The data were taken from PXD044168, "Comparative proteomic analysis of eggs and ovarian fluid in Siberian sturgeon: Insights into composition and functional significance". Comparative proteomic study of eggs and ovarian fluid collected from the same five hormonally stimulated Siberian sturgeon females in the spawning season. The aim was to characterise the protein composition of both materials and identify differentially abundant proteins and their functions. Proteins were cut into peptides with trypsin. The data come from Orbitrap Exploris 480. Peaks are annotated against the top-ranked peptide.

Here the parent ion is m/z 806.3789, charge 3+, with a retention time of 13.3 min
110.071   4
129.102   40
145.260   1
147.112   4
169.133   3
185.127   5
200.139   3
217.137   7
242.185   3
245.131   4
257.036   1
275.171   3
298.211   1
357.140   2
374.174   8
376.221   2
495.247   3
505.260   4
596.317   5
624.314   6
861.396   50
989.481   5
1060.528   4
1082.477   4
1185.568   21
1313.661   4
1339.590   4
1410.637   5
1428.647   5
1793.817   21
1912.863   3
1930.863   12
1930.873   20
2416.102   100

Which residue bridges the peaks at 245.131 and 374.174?
A residue mass of 129.043, that of glutamate (E), matches the observed gap of 129.043.

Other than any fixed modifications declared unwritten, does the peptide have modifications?
None to report.

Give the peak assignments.
147.112 is y1; 275.171 is y3; 376.221 is y4; 505.260 is y5; 861.396 is y9; 989.481 is y10; 495.247 is y10(2+); 1060.528 is y11; 1793.817 is y20; 1930.873 is y21; 245.131 is b2; 374.174 is b3; 624.314 is b5; 1082.477 is b11; 1428.647 is b15; 1912.863 is b20; 129.102 is y1-18; 200.139 is y2-18; 1339.590 is b14-18; 1410.637 is b15-18; 217.137 is a2; 357.140 is internal PSGD; 110.071 is imm. H

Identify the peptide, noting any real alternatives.
LMELHGEGGASSTSAKPSGDETGAK
Confidence: 0.99

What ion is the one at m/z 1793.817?
Identity of m/z 1793.817: y20 - the last 20 residues (GEGGASSTSAKPSGDETGAK), charge 1+.

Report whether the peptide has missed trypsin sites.
None present.

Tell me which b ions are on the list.
b2, b3, b5, b11, b15 and b20.